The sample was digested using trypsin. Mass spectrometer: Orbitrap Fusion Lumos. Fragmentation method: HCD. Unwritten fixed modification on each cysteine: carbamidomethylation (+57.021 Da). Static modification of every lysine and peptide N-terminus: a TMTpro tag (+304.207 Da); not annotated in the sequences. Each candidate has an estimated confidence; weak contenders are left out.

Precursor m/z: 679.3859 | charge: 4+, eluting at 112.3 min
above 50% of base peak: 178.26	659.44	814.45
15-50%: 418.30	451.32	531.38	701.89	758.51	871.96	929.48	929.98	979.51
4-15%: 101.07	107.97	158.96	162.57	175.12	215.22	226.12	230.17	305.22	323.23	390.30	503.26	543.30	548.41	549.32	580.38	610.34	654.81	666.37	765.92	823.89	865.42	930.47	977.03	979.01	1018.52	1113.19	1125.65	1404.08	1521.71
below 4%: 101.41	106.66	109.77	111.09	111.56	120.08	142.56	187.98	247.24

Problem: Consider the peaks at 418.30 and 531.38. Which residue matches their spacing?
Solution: The two peaks differ by 113.08; this matches leucine or isoleucine (L/I), residue mass 113.08.

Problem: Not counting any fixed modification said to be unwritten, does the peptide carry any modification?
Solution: No, nothing to report.

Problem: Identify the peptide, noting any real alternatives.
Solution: LLQVVDDPQALAIFLRDEQAR 0.99

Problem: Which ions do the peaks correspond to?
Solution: 814.45: y14 2+; 659.44: b3; 929.98: y16 2+ isotope; 531.38: b2; 418.30: b1; 758.51: b4; 701.89: y12 2+; 929.48: y16 2+; 979.51: y17 2+ isotope; 871.96: y15 2+; 979.01: y17 2+; 503.26: y4; 101.07: imm Q; 543.30: y14 3+; 765.92: y13 2+; 226.12: internal PQ; 666.37: y11 2+; 175.12: y1; 305.22: intact tag; 390.30: a1; 120.08: imm F